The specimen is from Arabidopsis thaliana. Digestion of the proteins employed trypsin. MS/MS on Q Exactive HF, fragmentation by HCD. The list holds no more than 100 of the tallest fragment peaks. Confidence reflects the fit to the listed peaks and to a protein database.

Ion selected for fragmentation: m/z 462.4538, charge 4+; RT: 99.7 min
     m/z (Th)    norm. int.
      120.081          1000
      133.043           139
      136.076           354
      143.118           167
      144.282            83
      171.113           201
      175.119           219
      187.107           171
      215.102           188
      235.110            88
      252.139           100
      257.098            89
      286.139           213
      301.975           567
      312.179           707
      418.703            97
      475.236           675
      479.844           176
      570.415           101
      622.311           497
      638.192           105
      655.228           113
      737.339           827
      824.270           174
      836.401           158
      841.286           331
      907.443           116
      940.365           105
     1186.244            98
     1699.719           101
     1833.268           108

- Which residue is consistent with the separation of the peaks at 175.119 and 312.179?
  With a residue mass of 137.059, histidine (H) matches the gap of 137.060.

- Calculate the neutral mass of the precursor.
  Mass (neutral) 1845.786 Da, computed as (m/z − 1.00728) × 4.

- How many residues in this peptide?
  Residue count: 15.

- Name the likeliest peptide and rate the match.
  C(cam)ENHNADVAVDFYHR [99%]

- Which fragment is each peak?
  {"120.081": "imm. F", "737.339": "y5", "312.179": "y2", "475.236": "y3", "622.311": "y4", "136.076": "imm. Y", "841.286": "b7", "175.119": "y1", "286.139": "internal-ADV", "171.113": "internal-VA", "215.102": "internal-DV", "824.270": "b7-NH3", "187.107": "internal-DV-CO", "143.118": "internal-VA-CO", "836.401": "y6", "133.043": "a1", "907.443": "y7", "655.228": "b5", "940.365": "b8", "638.192": "b5-NH3", "418.703": "y6++"}

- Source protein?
  Beta-D-glucopyranosyl abscisate beta-glucosidase (BGLU18, Q9SE50), residues 84 to 98; it is shared, with other genes numbering 3.

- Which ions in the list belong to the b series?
  b5, b7 and b8.